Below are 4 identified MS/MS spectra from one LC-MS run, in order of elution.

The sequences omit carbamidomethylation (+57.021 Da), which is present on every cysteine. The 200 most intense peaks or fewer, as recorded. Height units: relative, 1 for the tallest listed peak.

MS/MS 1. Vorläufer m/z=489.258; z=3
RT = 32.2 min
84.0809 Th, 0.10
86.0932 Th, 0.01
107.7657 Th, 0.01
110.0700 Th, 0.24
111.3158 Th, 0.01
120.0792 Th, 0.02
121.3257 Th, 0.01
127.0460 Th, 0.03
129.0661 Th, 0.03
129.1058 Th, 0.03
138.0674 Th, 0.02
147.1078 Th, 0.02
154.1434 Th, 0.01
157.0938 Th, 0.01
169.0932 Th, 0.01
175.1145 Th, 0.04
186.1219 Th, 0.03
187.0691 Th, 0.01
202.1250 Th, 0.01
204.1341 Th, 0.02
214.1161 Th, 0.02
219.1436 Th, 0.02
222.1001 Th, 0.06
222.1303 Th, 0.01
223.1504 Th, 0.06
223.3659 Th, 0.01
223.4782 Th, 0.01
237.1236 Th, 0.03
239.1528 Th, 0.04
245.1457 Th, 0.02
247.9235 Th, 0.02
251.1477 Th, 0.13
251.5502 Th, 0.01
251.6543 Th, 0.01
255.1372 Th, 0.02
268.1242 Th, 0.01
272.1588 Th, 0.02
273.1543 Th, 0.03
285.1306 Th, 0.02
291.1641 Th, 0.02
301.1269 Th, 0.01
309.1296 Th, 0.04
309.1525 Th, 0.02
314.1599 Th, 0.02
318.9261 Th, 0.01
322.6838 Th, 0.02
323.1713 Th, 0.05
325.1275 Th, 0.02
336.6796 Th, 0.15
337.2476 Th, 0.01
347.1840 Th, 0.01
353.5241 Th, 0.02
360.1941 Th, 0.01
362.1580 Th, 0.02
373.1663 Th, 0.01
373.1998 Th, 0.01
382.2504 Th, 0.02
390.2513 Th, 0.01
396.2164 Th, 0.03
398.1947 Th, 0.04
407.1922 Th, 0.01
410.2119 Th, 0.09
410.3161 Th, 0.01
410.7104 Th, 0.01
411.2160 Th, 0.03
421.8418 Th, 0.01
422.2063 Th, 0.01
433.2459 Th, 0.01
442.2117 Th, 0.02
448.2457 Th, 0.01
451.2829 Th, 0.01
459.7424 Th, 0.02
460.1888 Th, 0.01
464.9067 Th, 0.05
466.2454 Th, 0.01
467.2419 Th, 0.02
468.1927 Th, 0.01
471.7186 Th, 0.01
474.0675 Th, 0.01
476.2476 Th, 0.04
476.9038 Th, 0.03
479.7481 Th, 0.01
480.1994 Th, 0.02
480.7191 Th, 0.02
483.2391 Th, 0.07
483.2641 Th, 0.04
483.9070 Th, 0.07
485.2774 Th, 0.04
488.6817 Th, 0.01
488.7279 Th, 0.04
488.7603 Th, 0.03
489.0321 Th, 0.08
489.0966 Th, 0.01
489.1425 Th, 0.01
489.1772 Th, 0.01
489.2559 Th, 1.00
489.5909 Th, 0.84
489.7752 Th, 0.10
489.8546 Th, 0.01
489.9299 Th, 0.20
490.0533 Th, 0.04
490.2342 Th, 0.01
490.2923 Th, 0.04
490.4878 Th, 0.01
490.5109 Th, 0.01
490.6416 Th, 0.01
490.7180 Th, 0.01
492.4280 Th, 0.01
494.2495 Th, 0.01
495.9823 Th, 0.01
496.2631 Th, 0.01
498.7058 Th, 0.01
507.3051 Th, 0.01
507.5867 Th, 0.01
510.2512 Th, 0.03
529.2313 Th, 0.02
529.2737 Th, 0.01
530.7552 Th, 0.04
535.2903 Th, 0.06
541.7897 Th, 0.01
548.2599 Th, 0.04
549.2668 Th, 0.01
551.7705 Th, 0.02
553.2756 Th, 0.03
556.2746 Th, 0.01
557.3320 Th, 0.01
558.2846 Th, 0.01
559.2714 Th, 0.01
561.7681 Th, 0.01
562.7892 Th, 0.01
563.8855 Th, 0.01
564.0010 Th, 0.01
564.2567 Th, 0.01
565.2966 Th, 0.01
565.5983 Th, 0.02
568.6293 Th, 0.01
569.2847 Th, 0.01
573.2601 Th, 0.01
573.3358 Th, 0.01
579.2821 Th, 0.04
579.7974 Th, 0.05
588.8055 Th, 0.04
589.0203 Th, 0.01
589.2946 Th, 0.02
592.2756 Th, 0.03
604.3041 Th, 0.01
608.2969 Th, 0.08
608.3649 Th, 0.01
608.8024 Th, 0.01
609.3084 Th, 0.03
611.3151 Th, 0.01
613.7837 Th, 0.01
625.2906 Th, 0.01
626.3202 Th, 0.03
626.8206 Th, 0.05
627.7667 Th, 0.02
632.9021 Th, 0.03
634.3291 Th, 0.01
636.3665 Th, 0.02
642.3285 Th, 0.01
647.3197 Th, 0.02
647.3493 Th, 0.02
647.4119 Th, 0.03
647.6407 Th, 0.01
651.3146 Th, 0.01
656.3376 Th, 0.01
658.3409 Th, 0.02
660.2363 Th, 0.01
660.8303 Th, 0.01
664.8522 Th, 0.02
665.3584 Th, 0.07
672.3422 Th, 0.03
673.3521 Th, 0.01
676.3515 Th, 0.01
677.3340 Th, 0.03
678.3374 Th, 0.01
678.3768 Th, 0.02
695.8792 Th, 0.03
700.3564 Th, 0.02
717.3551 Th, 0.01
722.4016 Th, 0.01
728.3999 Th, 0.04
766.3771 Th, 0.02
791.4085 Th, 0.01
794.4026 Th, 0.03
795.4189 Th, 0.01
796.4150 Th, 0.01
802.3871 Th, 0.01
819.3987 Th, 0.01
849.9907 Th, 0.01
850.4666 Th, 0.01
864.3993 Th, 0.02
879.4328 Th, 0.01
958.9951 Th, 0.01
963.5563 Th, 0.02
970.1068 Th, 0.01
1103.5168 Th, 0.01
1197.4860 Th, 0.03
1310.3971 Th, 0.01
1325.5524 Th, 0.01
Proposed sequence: HLINGHFVDAASGK
Match confidence: 0.99
Other candidates: none found
Interpreted peaks: 489.2559 [prec+++], 489.5909 [prec+++ 13C], 110.0700 [immonium H], 489.9299 [prec+++ 13C2], 336.6796 [b6++], 251.1477 [b2+], 84.0809 [immonium K-NH3], 410.2119 [b7++], 608.2969 [y12++], 483.2391 [prec-H2O+++], 223.1504 [a2+], 535.2903 [b5+], 579.7974 [b11-NH3++], 579.2821 [b11-H2O++], 548.2599 [y6+], 309.1296 [int. NGH], 672.3422 [b6+], 794.4026 [y8+], 273.1543 [y3-H2O+], 186.1219 [y2-H2O+], 647.3197 [y7+], 120.0792 [immonium F], 291.1641 [y3+], 551.7705 [y11++], 459.7424 [b8++], 204.1341 [y2+], 664.8522 [y13++], 86.0932 [immonium L/I], 608.8024 [y12++ 13C], 410.7104 [b7++ 13C], 549.2668 [y6+ 13C], 656.3376 [y13-NH3++], 651.3146 [b13-H2O++], 802.3871 [b7-NH3+]

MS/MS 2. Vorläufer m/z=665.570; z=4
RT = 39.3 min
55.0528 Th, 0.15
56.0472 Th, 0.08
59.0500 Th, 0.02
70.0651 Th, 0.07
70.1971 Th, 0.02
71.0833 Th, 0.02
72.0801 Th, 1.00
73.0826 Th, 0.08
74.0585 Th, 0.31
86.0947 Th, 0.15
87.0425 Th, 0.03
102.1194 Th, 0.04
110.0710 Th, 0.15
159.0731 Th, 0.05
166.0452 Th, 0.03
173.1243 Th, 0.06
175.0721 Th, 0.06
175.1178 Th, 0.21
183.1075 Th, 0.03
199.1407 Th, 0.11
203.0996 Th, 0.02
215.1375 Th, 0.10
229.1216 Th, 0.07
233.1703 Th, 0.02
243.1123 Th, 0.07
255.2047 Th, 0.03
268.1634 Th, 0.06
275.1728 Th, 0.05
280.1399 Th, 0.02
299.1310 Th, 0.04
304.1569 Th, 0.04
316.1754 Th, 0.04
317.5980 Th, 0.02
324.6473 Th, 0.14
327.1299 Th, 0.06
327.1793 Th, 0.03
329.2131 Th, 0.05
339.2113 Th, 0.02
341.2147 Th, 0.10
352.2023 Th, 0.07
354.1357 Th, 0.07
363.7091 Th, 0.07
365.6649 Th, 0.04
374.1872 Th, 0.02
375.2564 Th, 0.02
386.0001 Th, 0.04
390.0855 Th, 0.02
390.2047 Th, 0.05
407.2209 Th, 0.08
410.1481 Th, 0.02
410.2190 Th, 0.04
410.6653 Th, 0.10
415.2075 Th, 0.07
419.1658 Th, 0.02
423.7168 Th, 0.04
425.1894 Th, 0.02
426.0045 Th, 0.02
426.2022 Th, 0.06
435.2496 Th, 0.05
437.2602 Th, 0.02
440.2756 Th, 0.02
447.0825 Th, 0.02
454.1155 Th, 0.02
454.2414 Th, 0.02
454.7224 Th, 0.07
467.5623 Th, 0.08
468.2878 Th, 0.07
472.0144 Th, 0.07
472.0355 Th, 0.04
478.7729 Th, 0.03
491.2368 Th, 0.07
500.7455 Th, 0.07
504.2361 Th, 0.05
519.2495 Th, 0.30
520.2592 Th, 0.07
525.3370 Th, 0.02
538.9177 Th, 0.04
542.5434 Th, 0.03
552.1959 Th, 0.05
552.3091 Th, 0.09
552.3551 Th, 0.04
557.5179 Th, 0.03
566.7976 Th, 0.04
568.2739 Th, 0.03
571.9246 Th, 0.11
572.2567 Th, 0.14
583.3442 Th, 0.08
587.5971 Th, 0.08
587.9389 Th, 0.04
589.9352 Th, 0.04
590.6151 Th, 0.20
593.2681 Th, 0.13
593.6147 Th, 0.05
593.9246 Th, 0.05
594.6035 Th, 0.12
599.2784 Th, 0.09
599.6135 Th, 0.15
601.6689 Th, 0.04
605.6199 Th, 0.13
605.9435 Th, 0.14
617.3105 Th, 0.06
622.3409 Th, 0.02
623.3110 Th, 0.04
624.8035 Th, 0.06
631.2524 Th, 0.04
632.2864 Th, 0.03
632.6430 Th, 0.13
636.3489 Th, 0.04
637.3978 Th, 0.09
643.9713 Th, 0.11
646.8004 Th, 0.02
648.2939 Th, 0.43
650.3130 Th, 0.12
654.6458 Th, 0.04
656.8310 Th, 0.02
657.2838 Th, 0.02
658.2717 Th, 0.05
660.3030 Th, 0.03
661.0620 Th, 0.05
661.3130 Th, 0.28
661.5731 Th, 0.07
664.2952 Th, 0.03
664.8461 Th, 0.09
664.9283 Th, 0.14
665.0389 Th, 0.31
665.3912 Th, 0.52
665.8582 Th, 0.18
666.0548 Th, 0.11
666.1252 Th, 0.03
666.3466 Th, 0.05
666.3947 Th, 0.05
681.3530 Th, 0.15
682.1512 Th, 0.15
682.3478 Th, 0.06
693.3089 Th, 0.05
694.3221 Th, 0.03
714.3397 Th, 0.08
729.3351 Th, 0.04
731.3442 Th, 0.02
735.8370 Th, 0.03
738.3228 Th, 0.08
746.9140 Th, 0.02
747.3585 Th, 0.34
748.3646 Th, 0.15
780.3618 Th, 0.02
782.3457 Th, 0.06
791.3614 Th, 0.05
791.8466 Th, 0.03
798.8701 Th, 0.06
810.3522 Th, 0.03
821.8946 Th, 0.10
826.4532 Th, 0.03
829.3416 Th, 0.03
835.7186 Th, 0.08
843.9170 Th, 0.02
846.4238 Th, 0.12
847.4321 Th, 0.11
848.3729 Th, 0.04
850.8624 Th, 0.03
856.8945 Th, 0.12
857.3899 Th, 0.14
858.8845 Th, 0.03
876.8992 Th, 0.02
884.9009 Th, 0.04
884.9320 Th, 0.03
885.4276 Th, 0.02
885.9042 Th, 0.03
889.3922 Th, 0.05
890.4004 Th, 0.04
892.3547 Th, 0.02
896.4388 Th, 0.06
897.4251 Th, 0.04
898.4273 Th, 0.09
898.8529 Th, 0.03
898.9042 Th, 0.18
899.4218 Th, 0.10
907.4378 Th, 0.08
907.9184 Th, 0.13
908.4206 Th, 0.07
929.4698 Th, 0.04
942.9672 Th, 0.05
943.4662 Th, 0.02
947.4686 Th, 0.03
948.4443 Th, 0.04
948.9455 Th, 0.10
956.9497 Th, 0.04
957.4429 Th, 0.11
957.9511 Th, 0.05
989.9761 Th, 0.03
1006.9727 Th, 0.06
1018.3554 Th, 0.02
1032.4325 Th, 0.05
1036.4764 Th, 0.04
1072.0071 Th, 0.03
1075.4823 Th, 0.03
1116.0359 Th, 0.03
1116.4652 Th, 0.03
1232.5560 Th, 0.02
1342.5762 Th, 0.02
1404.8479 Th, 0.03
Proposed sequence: LTHTDIPEEDRYGNATVVENTER
Match confidence: 0.90
Other candidates: none found
Interpreted peaks: 72.0801 [immonium V], 648.2939 [y5+], 747.3585 [y6+], 74.0585 [immonium T], 519.2495 [y4+], 661.3130 [prec-NH3++++], 175.1178 [y1+], 898.9042 [b16-NH3++], 681.3530 [b6+], 86.0947 [immonium L/I], 110.0710 [immonium H], 748.3646 [y6+ 13C], 324.6473 [y5++], 857.3899 [b15++ 13C], 846.4238 [y7+], 856.8945 [b15++], 847.4321 [y7+ 13C], 199.1407 [int. VV], 215.1375 [b2+], 948.9455 [b17-NH3++ 13C], 714.3397 [b19+++], 73.0826 [immonium V 13C], 907.4378 [b8+], 491.2368 [int. RYGN], 70.0651 [immonium P], 415.2075 [y7-NH3++], 354.1357 [int. HTD], 661.0620 [prec-H2O++++], 423.7168 [y7++], 948.4443 [b17-NH3++], 365.6649 [y6-NH3++], 929.4698 [y8-H2O+], 956.9497 [b17++], 304.1569 [y2+], 848.3729 [b15-NH3++], 660.3030 [y17+++], 735.8370 [b12++], 568.2739 [b5+], 947.4686 [y8+], 876.8992 [y15++], 374.1872 [y6++]

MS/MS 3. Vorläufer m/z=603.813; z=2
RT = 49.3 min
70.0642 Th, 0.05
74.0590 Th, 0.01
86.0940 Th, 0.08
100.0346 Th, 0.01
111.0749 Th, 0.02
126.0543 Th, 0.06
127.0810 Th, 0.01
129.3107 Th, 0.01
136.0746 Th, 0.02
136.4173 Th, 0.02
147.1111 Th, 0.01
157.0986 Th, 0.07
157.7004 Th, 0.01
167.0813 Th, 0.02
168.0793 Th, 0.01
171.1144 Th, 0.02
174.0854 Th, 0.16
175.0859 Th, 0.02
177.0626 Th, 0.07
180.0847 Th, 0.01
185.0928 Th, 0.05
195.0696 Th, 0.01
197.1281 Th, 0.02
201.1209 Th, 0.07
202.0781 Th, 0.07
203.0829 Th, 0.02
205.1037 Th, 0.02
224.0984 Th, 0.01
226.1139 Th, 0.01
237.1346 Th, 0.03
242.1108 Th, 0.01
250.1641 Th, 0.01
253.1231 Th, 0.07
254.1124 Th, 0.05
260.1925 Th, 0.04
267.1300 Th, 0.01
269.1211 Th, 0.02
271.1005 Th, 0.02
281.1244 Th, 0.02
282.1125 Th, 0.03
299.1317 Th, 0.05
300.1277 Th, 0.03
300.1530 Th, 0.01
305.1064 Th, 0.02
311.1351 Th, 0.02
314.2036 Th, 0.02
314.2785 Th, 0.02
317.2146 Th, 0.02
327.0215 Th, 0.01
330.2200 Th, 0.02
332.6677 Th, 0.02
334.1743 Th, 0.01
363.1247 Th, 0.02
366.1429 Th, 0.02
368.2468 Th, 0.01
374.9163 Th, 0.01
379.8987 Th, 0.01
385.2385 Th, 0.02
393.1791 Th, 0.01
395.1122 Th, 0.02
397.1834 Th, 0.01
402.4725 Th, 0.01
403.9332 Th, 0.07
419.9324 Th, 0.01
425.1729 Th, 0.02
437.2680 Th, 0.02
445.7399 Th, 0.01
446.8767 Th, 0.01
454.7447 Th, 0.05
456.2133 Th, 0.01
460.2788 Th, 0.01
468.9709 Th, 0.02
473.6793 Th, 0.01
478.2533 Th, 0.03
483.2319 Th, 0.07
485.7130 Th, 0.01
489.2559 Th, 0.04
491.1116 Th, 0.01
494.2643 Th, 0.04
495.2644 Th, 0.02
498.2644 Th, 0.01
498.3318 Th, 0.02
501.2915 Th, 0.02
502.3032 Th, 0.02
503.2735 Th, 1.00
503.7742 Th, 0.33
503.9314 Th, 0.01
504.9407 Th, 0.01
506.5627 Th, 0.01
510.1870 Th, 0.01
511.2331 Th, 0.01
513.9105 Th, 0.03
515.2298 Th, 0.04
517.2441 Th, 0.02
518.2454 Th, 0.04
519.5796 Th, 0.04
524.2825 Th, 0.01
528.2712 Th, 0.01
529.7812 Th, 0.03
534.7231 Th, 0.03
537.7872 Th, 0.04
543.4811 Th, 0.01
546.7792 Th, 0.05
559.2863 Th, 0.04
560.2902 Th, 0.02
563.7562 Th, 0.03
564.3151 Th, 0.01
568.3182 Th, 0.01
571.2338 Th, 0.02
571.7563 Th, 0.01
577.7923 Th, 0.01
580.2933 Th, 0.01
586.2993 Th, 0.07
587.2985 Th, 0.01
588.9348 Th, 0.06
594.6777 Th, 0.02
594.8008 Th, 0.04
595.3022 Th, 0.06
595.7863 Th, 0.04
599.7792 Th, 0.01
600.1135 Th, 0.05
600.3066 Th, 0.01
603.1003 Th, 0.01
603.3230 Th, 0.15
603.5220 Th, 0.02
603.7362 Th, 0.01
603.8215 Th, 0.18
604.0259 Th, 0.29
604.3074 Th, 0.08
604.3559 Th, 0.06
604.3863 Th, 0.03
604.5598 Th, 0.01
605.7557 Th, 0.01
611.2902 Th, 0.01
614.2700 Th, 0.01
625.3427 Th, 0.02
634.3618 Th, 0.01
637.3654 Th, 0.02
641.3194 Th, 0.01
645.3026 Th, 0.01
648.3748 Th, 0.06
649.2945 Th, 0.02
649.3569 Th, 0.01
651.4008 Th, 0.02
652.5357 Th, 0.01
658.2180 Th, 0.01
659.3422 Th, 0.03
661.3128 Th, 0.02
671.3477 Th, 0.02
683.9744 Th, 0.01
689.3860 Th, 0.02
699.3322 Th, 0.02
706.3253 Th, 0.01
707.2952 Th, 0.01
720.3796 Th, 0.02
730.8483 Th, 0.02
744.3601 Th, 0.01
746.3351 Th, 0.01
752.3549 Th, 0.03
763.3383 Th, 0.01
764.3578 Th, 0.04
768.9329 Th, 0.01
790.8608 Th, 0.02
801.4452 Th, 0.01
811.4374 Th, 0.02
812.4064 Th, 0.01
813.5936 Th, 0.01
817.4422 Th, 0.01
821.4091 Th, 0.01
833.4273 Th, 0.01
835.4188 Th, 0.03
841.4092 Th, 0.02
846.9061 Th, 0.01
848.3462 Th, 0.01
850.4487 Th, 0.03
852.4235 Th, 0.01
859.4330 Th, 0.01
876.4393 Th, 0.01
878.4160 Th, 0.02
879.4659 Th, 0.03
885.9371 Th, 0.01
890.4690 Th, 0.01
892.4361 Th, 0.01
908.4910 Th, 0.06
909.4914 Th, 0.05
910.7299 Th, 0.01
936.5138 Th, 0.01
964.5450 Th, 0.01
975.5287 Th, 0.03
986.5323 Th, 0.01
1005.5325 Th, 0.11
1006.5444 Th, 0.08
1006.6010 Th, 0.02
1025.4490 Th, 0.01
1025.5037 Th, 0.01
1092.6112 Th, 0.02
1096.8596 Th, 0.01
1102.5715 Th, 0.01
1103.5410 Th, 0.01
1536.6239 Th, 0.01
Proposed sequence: NSPPYFGPSLK
Match confidence: 0.99
Other candidates: none found
Interpreted peaks: 503.2735 [y9++], 503.7742 [y9++ 13C], 174.0854 [a2+], 1005.5325 [y9+], 86.0940 [immonium L/I], 1006.5444 [y9+ 13C], 202.0781 [b2+], 201.1209 [int. SL], 908.4910 [y8+], 595.3022 [prec-NH3++], 648.3748 [y6+], 299.1317 [b3+], 454.7447 [y8++], 909.4914 [y8+ 13C], 185.0928 [int. SP], 546.7792 [y10++], 70.0642 [immonium P], 260.1925 [y2+], 494.2643 [y9-H2O++], 537.7872 [y10-H2O++], 594.8008 [prec-H2O++], 282.1125 [b3-NH3+], 281.1244 [b3-H2O+], 167.0813 [int. SP-H2O], 501.2915 [y5+], 311.1351 [int. YF], 203.0829 [b2+ 13C], 136.0746 [immonium Y], 649.2945 [int. PYFGPS], 811.4374 [y7+], 763.3383 [b7+], 445.7399 [y8-H2O++], 706.3253 [b6+], 890.4690 [y8-H2O+], 242.1108 [int. GPS], 147.1111 [y1+]

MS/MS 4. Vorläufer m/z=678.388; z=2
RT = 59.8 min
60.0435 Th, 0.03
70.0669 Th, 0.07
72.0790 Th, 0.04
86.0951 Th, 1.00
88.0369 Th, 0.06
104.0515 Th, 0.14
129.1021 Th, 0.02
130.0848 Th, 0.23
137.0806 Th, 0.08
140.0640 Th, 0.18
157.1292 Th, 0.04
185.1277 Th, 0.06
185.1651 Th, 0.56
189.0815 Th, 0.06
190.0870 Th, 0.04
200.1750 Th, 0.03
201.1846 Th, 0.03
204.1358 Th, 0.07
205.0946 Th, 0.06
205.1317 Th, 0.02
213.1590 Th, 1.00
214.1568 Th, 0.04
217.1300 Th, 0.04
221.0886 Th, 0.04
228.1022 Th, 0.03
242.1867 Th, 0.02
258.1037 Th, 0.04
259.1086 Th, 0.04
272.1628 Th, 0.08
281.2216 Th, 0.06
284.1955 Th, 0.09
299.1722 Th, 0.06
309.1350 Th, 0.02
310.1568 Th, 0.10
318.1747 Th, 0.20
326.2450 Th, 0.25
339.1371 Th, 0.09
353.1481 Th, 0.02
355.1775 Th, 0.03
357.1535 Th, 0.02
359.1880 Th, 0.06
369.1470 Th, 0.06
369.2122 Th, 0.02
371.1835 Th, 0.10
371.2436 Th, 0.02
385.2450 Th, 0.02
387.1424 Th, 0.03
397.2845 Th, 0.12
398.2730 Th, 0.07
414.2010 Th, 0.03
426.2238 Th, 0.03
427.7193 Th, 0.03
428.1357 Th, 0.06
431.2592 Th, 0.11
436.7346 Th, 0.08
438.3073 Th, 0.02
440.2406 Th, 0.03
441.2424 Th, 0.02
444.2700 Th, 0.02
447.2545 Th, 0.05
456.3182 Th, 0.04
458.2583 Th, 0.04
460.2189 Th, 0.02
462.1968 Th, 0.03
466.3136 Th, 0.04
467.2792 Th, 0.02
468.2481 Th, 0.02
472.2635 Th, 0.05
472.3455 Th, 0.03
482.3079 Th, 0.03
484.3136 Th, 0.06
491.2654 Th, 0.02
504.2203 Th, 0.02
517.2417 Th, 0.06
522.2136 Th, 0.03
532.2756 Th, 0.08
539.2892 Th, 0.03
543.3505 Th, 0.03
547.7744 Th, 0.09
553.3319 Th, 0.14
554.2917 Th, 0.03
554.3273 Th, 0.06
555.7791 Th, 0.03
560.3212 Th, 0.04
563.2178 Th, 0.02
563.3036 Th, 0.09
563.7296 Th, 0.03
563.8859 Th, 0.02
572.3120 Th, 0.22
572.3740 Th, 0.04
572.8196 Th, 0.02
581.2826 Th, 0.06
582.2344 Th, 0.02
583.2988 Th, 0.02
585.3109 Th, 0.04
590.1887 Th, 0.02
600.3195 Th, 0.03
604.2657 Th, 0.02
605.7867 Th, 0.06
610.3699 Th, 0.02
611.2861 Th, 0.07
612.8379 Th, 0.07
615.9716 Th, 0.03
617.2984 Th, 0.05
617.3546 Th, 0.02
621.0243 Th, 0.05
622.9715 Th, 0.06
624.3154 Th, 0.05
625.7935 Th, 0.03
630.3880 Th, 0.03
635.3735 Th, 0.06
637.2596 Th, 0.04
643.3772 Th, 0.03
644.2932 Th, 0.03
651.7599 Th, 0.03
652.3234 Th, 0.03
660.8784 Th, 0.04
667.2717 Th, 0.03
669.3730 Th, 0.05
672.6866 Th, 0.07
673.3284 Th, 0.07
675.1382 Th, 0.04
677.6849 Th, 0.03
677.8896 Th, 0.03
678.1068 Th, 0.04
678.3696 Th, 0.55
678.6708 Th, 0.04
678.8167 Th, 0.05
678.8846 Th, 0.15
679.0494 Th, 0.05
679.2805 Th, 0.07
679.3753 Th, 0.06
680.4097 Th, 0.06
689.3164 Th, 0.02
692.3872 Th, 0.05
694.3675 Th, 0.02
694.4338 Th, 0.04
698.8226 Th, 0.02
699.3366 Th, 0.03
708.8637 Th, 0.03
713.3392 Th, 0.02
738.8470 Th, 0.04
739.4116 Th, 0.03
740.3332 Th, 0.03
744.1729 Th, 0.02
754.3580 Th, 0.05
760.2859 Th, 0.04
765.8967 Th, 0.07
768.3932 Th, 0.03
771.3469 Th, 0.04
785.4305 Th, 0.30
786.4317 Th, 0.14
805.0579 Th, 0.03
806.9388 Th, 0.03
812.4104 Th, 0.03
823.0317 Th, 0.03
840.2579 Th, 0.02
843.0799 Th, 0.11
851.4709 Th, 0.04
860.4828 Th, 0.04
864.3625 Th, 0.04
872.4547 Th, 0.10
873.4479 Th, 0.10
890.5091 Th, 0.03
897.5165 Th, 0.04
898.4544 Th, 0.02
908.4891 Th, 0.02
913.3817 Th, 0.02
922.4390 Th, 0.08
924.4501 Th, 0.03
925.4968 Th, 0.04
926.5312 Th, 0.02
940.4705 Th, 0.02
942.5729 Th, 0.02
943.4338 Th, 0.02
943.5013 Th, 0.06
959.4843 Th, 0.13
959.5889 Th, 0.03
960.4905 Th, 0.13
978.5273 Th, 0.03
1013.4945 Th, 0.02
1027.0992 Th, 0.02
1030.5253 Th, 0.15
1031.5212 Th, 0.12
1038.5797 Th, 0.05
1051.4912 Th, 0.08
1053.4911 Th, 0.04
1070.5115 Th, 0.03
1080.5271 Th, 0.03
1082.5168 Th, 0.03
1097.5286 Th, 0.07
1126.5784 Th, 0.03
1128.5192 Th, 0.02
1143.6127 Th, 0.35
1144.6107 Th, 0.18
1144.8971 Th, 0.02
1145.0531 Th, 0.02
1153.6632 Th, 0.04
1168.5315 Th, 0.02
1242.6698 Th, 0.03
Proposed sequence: IVLASSPAWINGK
Match confidence: 0.99
Other candidates: none found
Interpreted peaks: 213.1590 [b2+], 86.0951 [immonium L/I], 185.1651 [a2+], 1143.6127 [y11+], 785.4305 [y7+], 326.2450 [b3+], 130.0848 [y1-NH3+], 572.3120 [y11++], 318.1747 [y3+], 1144.6107 [y11+ 13C], 1030.5253 [y10+], 553.3319 [b6-H2O+], 786.4317 [y7+ 13C], 960.4905 [y9+ 13C], 959.4843 [y9+], 397.2845 [b4+], 1031.5212 [y10+ 13C], 431.2592 [y4+], 872.4547 [y8+], 563.3036 [y11-H2O++], 284.1955 [int. VLA], 436.7346 [y8++], 70.0669 [immonium P], 612.8379 [y12-H2O++], 204.1358 [y2+], 484.3136 [b5+], 185.1277 [int. LA], 669.3730 [prec-H2O++], 1038.5797 [b10+], 72.0790 [immonium V], 456.3182 [a5+], 897.5165 [a9+], 925.4968 [b9+], 768.3932 [y7-NH3+], 600.3195 [y5-NH3+], 1242.6698 [y12+], 60.0435 [immonium S], 355.1775 [int. PAW], 1126.5784 [y11-NH3+], 129.1021 [y1-H2O+], 1013.4945 [y10-NH3+]

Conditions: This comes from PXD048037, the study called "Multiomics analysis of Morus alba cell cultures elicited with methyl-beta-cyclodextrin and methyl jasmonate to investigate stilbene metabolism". Organism of origin: Morus alba. Morus alba cell suspension cultures were elicited with methyl-beta-cyclodextrin plus methyl jasmonate to study stilbene biosynthesis. Elicited and control cultures were sampled over a time course, and label-free proteomics was run at 24, 48 and 72 hours alongside RNA-seq used to reannotate the genome. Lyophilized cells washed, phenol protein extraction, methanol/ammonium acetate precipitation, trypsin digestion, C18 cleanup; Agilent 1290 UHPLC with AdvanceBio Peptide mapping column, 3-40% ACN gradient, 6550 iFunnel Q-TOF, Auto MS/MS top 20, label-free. Recorded for this sample: material: suspension culture cells; extract: total protein, phenol extraction, tryptic digest. Digested with trypsin. Acquisition details: instrument 6550 iFunnel Q-TOF LC/MS, fragmentation CID.